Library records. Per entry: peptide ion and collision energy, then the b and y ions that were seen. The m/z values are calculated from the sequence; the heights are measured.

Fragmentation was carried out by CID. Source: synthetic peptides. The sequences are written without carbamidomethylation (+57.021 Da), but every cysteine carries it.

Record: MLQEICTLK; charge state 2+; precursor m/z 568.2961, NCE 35
```text
m/z 245.132 (2037) b2
m/z 260.197 (926) y2
m/z 261.141 (741) y4++
m/z 317.683 (185) y5++
m/z 361.245 (1296) y3
m/z 373.190 (2222) b3
m/z 382.205 (555) y6++
m/z 446.234 (6294) y7++
m/z 502.233 (6113) b4
m/z 521.275 (3889) y4
m/z 615.317 (2593) b5
m/z 634.359 (3333) y5
m/z 763.402 (5928) y6
m/z 775.348 (555) b6
m/z 876.395 (3147) b7
m/z 891.460 (10000) y7
m/z 989.479 (1666) b8
m/z 1004.544 (1482) y8
```

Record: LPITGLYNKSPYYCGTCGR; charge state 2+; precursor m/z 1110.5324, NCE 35
```text
m/z 392.171 (100) y3
m/z 482.297 (600) b5
m/z 493.219 (100) y4
m/z 550.240 (800) y5
m/z 567.229 (500) y9++
m/z 595.381 (600) b6
m/z 710.271 (1300) y6
m/z 731.814 (200) y12++
m/z 758.445 (600) b7
m/z 813.345 (300) y13++
m/z 869.887 (200) y14++
m/z 872.488 (1000) b8
m/z 873.334 (1700) y7
m/z 898.398 (400) y15++
m/z 948.922 (3501) y16++
m/z 1000.583 (2500) b9
m/z 1005.464 (800) y17++
m/z 1036.397 (500) y8
m/z 1053.990 (1200) y18++
m/z 1087.615 (2000) b10
m/z 1133.450 (10000) y9
m/z 1184.667 (200) b11
m/z 1220.482 (9502) y10
m/z 1347.731 (400) b12
m/z 1348.577 (2400) y11
m/z 1462.620 (3000) y12
m/z 1510.794 (500) b13
m/z 1625.683 (2100) y13
m/z 1670.825 (300) b14
m/z 1738.768 (200) y14
m/z 1795.789 (600) y15
m/z 1896.837 (300) y16
```

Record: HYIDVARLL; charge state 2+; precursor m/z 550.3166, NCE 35
```text
m/z 245.186 (4500) y2
m/z 301.130 (6099) b2
m/z 343.713 (100) y6++
m/z 401.287 (400) y3
m/z 414.214 (1200) b3
m/z 428.227 (3601) b7++
m/z 472.324 (900) y4
m/z 484.769 (3000) b8++
m/z 529.241 (1600) b4
m/z 571.393 (2500) y5
m/z 628.309 (1100) b5
m/z 686.420 (3601) y6
m/z 699.346 (200) b6
m/z 799.504 (10000) y7
m/z 855.447 (3799) b7
m/z 962.567 (2700) y8
m/z 968.531 (400) b8
```

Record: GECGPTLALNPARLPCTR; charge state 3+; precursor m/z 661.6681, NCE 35
```text
m/z 347.102 (972) b3
m/z 401.721 (139) y6++
m/z 404.123 (556) b4
m/z 485.766 (694) y8++
m/z 533.250 (139) y4
m/z 542.788 (972) y9++
m/z 602.224 (278) b6
m/z 634.848 (2637) y11++
m/z 646.334 (278) y5
m/z 691.390 (1250) y12++
m/z 715.308 (417) b7
m/z 741.914 (417) y13++
m/z 786.345 (139) b8
m/z 790.440 (6803) y14++
m/z 818.951 (10000) y15++
m/z 899.429 (6803) b9
```

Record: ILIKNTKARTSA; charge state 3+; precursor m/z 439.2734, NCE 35
```text
m/z 227.175 (600) b2
m/z 367.711 (100) y7++
m/z 424.733 (500) y8++
m/z 488.780 (700) y9++
m/z 505.273 (600) y5
m/z 545.322 (10000) y10++
m/z 601.864 (1801) y11++
m/z 613.883 (100) b11++
m/z 848.458 (100) y8
```

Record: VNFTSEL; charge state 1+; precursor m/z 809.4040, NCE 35
```text
m/z 261.145 (200) y2
m/z 348.177 (300) y3
m/z 361.187 (900) b3
m/z 449.224 (1100) y4
m/z 462.235 (2100) b4
m/z 549.267 (1700) b5
m/z 596.293 (2800) y5
m/z 678.309 (10000) b6
m/z 710.336 (400) y6
```

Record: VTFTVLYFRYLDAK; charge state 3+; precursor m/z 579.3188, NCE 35
```text
m/z 201.123 (600) b2
m/z 218.150 (500) y2
m/z 449.239 (200) b4
m/z 456.751 (200) y7++
m/z 538.282 (400) y8++
m/z 548.308 (400) b5
m/z 564.316 (500) b9++
m/z 594.824 (800) y9++
m/z 644.358 (600) y10++
m/z 645.848 (200) b10++
m/z 694.882 (800) y11++
m/z 702.390 (100) b11++
m/z 759.903 (600) b12++
m/z 768.417 (10000) y12++
m/z 818.940 (1600) y13++
m/z 824.455 (900) b7
m/z 971.524 (200) b8
```

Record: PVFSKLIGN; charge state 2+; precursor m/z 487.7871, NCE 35
```text
m/z 190.082 (500) y2
m/z 197.128 (2700) b2
m/z 303.166 (300) y3
m/z 344.197 (700) b3
m/z 389.727 (200) y7++
m/z 393.250 (400) b7++
m/z 416.250 (300) y4
m/z 421.760 (600) b8++
m/z 431.229 (700) b4
m/z 439.261 (100) y8++
m/z 544.345 (700) y5
m/z 559.324 (200) b5
m/z 631.377 (1700) y6
m/z 672.408 (400) b6
m/z 778.446 (10000) y7
m/z 785.492 (1300) b7
m/z 842.513 (800) b8
m/z 877.514 (500) y8
```

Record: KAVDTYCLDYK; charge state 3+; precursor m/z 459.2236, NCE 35
```text
m/z 213.105 (345) y3++
m/z 269.647 (690) y4++
m/z 310.176 (1724) y2
m/z 339.676 (3447) b6++
m/z 349.663 (3447) y5++
m/z 414.235 (690) b4
m/z 419.692 (4482) b7++
m/z 425.203 (2069) y3
m/z 431.194 (2413) y6++
m/z 476.234 (690) b8++
m/z 515.282 (4482) b5
m/z 533.747 (1379) b9++
m/z 538.287 (6553) y4
m/z 539.232 (2069) y8++
m/z 588.766 (345) y9++
m/z 615.279 (2069) b10++
m/z 624.284 (690) y10++
m/z 678.346 (2069) b6
m/z 698.318 (10000) y5
m/z 838.376 (345) b7
```

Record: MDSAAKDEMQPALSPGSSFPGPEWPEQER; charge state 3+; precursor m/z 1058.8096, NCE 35
```text
m/z 432.220 (300) y3
m/z 476.181 (300) b5
m/z 535.749 (300) y8++
m/z 604.276 (200) b6
m/z 612.786 (3401) y10++
m/z 638.271 (300) b12++
m/z 658.315 (5200) y5
m/z 686.320 (1500) y11++
m/z 694.813 (700) b13++
m/z 719.303 (300) b7
m/z 729.836 (400) y12++
m/z 738.329 (900) b14++
m/z 773.352 (200) y13++
m/z 786.855 (100) b15++
m/z 815.366 (300) b16++
m/z 844.395 (2800) y6
m/z 848.345 (300) b8
m/z 850.389 (10000) y15++
m/z 858.882 (200) b17++
m/z 893.905 (8398) y16++
m/z 902.398 (100) b18++
m/z 950.447 (500) y17++
m/z 973.437 (200) y7
m/z 975.932 (2800) b19++
m/z 979.386 (1100) b9
m/z 985.966 (100) y18++
m/z 1024.459 (400) b20++
m/z 1034.492 (9399) y19++
m/z 1070.490 (1000) y8
m/z 1098.521 (600) y20++
m/z 1107.445 (5298) b10
m/z 1127.512 (800) y9
m/z 1164.042 (200) y21++
m/z 1166.017 (1000) b23++
m/z 1204.497 (200) b11
m/z 1224.564 (8301) y10
m/z 1259.057 (2700) b24++
m/z 1275.534 (800) b12
m/z 1286.076 (200) y23++
m/z 1307.583 (100) b25++
m/z 1350.124 (200) y24++
m/z 1371.633 (1100) y11
m/z 1372.104 (800) b26++
m/z 1388.618 (3401) b13
m/z 1436.134 (200) b27++
m/z 1458.665 (700) y12
m/z 1475.651 (3301) b14
m/z 1500.655 (300) b28++
m/z 1545.697 (200) y13
m/z 1602.718 (200) y14
m/z 1699.771 (1400) y15
m/z 1786.803 (1000) y16
m/z 1803.789 (300) b18
m/z 1950.857 (1300) b19
```